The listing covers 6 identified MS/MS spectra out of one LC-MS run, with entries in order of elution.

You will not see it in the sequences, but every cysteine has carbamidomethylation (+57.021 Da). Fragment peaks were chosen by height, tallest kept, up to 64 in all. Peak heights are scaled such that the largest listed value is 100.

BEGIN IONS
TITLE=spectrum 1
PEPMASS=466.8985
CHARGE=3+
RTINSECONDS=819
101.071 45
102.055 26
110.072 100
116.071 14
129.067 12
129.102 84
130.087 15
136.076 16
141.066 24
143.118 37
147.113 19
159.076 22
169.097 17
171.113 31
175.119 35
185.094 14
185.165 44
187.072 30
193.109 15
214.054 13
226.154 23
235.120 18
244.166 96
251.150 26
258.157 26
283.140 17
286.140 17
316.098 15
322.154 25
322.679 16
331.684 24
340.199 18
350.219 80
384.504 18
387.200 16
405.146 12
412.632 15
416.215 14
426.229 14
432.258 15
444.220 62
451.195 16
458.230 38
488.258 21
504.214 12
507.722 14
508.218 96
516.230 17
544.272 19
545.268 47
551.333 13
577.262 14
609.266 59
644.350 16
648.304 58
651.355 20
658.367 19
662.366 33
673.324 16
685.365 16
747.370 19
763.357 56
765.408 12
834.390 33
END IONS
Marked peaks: 175.119: y1 +R, 322.154: y2 +M[Oxidation], 451.195: y3 +E, 508.218: y4 +G, 609.266: y5 +T, 350.219: b3 +VIH, 662.366: b6 +PSQ, 331.684: b6++, 258.157: y2-CH4SO, 444.220: y4-CH4SO, 545.268: y5-CH4SO, 673.324: y6-CH4SO, 516.230: y9-H2O++, 644.350: b6-H2O, 322.679: b6-H2O++, 387.200: b7-NH3++, 185.165: a2, 101.071: immonium Q, 102.055: immonium E, 110.072: immonium H
Best hit: VIHPSQQTGEM[Oxidation]R, very strong
Theoretical neutral mass: 1397.6721 Da
Cleavages seen: 7 of 11
From protein: Bifunctional O-acetylhomoserine aminocarboxypropyltransferase/cysteine synthase (F7D13_04200, A0ABX6EN49)
Protein positions: 321-332
Stretches of unproven order: V1-H3, P4-Q6

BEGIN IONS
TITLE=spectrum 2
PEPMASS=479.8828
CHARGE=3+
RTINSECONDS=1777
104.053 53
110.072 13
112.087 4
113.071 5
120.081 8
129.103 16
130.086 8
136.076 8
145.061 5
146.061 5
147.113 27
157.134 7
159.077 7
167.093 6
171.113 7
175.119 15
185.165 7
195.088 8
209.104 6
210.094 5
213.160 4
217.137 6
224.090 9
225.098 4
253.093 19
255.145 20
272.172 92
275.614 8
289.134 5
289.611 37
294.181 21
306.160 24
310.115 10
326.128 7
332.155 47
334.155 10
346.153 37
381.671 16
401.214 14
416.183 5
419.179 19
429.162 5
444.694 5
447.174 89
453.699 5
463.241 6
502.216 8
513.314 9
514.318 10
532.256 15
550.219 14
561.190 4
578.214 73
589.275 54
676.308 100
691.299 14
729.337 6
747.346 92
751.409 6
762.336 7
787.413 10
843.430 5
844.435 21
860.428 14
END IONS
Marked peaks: 175.119: y1 +R, 272.172: y2 +P, 401.214: y3 +E, 532.256: y4 +M, 589.275: y5 +G, 676.308: y6 +S, 747.346: y7 +A, 860.428: y8 +L, 253.093: b2 +DH, 310.115: b3 +G, 447.174: b4 +H, 224.090: b4++, 578.214: b5 +M, 289.611: b5++, 691.299: b6 +L, 346.153: b6++, 762.336: b7 +A, 381.671: b7++, 453.699: b9++ +SG, 255.145: y2-NH3, 729.337: y7-H2O, 429.162: b4-H2O, 416.183: b8-H2O++, 444.694: b9-H2O++, 225.098: a2, 419.179: a4, 550.219: a5, 145.061: internal SG, 159.077: internal AS, 167.093: internal HG-CO, 195.088: internal HG, 326.128: internal GHM, 104.053: immonium M, 110.072: immonium H, 112.087: immonium R-NH3
Best hit: DHGHMLASGMEPR, very strong
Theoretical neutral mass: 1436.6289 Da
Cleavages seen: 11 of 12
From protein: Pyruvate dehydrogenase E1 component subunit alpha (pdhA, A0A3G8M3V7)
Protein positions: 82-94
Stretches of unproven order: D1-H2

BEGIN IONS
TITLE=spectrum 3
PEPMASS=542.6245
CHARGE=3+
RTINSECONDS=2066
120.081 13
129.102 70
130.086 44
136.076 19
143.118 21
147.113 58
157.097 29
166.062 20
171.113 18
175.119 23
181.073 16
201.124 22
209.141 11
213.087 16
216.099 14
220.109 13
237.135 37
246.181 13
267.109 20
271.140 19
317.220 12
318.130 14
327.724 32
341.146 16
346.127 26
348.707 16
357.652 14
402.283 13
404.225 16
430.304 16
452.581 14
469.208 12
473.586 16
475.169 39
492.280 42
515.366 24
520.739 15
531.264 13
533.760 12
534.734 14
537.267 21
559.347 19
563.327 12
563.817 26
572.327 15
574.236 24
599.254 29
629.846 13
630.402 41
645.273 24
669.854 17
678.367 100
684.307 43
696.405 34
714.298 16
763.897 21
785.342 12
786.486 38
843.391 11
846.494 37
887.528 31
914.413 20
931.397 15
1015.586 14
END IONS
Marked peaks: 147.113: y1 +K, 402.283: y3 +VR, 515.366: y4 +I, 786.486: y7 +GVD, 887.528: y8 +T, 1015.586: y9 +Q, 572.327: y10++ +Q, 629.846: y11++ +D, 678.367: y12++ +P, 452.581: y12+++, 763.897: y14++ +GN, 157.097: b2 +VG, 271.140: b3 +N, 130.086: y1-NH3, 563.327: y10-H2O++, 563.817: y10-NH3++, 669.854: y12-NH3++, 129.102: a2, 341.146: internal PDQ, 469.208: internal PDQQ
Best hit: VGNPDQQTGVDIVRK, very strong
Theoretical neutral mass: 1624.8533 Da
Cleavages seen: 11 of 14
From protein: Chaperonin GroEL (groL, A0ABX6EJM1)
Protein positions: 431-445
Stretches of unproven order: G9-D11, V13-R14

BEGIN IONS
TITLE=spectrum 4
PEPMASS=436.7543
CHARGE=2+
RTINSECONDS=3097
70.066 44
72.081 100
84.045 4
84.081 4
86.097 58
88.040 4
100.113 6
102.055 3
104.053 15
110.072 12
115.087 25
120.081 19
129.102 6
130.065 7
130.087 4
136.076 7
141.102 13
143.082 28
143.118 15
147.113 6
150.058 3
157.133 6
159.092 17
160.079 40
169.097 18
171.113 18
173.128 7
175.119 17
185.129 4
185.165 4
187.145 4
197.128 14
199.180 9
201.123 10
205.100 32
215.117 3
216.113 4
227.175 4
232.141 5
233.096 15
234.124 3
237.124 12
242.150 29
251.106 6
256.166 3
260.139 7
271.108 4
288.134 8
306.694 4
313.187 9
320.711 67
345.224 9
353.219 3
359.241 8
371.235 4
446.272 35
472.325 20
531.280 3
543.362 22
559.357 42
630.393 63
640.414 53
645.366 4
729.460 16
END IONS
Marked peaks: 175.119: y1 +R, 359.241: y3 +AI, 472.325: y4 +L, 543.362: y5 +A, 640.414: y6 +P, 320.711: y6++, 371.235: y7++ +T, 233.096: b2 +MT, 205.100: a2, 256.166: internal ALA, 353.219: internal PALA, 70.066: immonium P, 86.097: immonium L/I, 104.053: immonium M
Best hit: MTPALAIR, very strong
Theoretical neutral mass: 871.4950 Da
Cleavages seen: 6 of 7
From protein: ATP-binding cassette domain-containing protein (EHO51_09040, A0A3G8M4I3)
Protein positions: 1-8
Stretches of unproven order: A6-I7

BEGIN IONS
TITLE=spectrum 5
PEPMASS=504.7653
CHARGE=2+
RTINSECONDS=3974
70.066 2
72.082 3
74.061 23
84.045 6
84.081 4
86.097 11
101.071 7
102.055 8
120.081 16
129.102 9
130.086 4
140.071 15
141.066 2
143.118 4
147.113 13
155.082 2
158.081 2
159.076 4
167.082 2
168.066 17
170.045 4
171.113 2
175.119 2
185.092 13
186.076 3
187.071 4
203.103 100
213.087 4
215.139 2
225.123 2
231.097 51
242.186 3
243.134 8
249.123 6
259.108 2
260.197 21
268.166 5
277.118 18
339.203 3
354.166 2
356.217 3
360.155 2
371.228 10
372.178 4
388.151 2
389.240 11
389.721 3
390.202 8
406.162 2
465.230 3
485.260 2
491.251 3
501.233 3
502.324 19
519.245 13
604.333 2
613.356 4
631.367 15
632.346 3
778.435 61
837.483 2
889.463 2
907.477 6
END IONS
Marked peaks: 147.113: y1 +K, 260.197: y2 +L, 389.240: y3 +E, 502.324: y4 +I, 631.367: y5 +E, 778.435: y6 +F, 389.721: y6++, 907.477: y7 +E, 231.097: b2 +TE, 129.102: y1-H2O, 130.086: y1-NH3, 242.186: y2-H2O, 371.228: y3-H2O, 613.356: y5-H2O, 889.463: y7-H2O, 213.087: b2-H2O, 360.155: b3-H2O, 74.061: a1, 203.103: a2, 215.139: internal EI-CO, 225.123: internal EI-H2O, 243.134: internal EI, 249.123: internal EF-CO, 259.108: internal EF-H2O, 277.118: internal EF, 354.166: internal EIE-H2O, 356.217: internal IEL, 372.178: internal EIE, 388.151: internal EFE-H2O, 390.202: internal FEI, 406.162: internal EFE, 485.260: internal EIEL, 519.245: internal EFEI, 84.045: immonium E-H2O, 84.081: immonium K-NH3, 86.097: immonium L/I, 102.055: immonium E, 120.081: immonium F
Best hit: TEFEIELK, very strong
Theoretical neutral mass: 1007.5175 Da
Cleavages seen: 7 of 7
Stretches of unproven order: none

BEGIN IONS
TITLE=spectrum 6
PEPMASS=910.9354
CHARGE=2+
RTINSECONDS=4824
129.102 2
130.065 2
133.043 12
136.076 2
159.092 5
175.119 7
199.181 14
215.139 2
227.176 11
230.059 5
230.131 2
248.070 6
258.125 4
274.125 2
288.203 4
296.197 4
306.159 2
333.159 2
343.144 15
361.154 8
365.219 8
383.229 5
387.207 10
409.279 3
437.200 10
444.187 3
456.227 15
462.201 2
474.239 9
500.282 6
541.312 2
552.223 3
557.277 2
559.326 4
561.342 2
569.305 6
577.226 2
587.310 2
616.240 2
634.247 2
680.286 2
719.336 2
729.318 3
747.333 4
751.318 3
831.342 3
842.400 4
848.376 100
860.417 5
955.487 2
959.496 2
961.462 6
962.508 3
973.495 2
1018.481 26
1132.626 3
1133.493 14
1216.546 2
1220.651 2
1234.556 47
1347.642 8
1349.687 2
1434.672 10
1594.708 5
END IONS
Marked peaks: 175.119: y1 +R, 306.159: y2 +M, 437.200: y3 +M, 552.223: y4 +D, 680.286: y5 +Q, 751.318: y6 +A, 848.376: y7 +P, 961.462: y8 +I, 1018.481: y9 +G, 1234.556: y11 +TD, 1347.642: y12 +I, 1434.672: y13 +S, 1594.708: y14 +C, 227.176: b2 +LI, 387.207: b3 +C, 474.239: b4 +S, 860.417: b8, 973.495: b9 +I, 831.342: y7-NH3, 1216.546: y11-H2O, 456.227: b4-H2O, 842.400: b8-H2O, 955.487: b9-H2O, 199.181: a2, 215.139: internal IT, 230.059: internal CS-H2O, 248.070: internal CS, 274.125: internal IC, 343.144: internal ICS-H2O, 361.154: internal ICS, 462.201: internal CSIT, 133.043: immonium C(cam)
Best hit: LICSITDGIPAQDMMR, very strong
Theoretical neutral mass: 1819.8631 Da
Cleavages seen: 13 of 15
From protein: Succinate--CoA ligase [ADP-forming] subunit alpha (sucD, A0ABX6EIT5)
Protein positions: 92-107
Stretches of unproven order: T6-D7

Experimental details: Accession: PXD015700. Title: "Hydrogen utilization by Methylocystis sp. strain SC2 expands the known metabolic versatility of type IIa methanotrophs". Sample origin: Methylocystis hydrogenophila. Conditions of this sample: strain: SC2; material: cells. Protease: trypsin. The peptides were measured on Q Exactive.